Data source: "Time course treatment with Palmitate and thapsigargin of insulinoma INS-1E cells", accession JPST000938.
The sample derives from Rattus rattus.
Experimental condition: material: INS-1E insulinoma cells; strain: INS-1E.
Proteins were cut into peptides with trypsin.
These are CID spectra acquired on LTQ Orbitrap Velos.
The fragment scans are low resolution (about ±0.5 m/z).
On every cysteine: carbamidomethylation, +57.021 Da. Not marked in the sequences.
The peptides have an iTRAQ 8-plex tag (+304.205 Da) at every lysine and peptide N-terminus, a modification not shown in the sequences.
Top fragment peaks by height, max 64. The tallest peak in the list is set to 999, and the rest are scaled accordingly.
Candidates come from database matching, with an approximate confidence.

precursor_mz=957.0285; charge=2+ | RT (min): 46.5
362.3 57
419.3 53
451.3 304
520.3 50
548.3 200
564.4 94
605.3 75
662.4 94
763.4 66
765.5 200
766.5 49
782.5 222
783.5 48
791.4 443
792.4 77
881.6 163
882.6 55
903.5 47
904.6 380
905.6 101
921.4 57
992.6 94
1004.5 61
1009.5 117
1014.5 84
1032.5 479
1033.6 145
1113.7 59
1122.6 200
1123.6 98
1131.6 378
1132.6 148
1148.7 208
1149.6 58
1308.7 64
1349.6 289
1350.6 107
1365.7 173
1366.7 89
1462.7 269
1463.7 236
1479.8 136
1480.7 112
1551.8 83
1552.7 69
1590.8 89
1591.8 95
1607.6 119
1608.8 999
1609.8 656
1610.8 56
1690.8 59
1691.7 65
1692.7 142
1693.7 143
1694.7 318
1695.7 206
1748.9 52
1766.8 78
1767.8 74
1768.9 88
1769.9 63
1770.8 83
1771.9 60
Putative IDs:
1) GGEGGELQVW[Dioxidation]IK | 0.90
PTMs: dioxidation on W10
Calculated mass: 1912.0516 Da
Matched intensity: 60%
Bond coverage: 11 of 11
Protein: Synaptotagmin-like protein 4 (Sytl4, Q8VHQ7)
Precursor neutral mass: 1912.042 Da
Residues whose order the peaks leave open: none
Assigned peaks: [(451.3, "y1"), (564.4, "y2"), (782.5, "y3"), (881.6, "y4"), (1009.5, "y5"), (1122.6, "y6"), (1308.7, "y8"), (1365.7, "y9"), (1551.8, "y11"), (362.3, "b1"), (419.3, "b2"), (548.3, "b3"), (605.3, "b4"), (662.4, "b5"), (791.4, "b6"), (904.6, "b7"), (1032.5, "b8"), (1131.6, "b9"), (1349.6, "b10"), (1462.7, "b11"), (765.5, "y3-NH3"), (992.6, "y5-NH3"), (1014.5, "b8-H2O"), (1113.7, "b9-H2O"), (520.3, "a3"), (763.4, "a6"), (1004.5, "a8"), (766.5, "y3-NH3 isotope"), (783.5, "y3 isotope"), (792.4, "b6 isotope"), (882.6, "y4 isotope"), (905.6, "b7 isotope"), (1033.6, "b8 isotope"), (1123.6, "y6 isotope"), (1132.6, "b9 isotope"), (1350.6, "b10 isotope"), (1366.7, "y9 isotope"), (1463.7, "b11 isotope"), (1552.7, "y11 isotope")]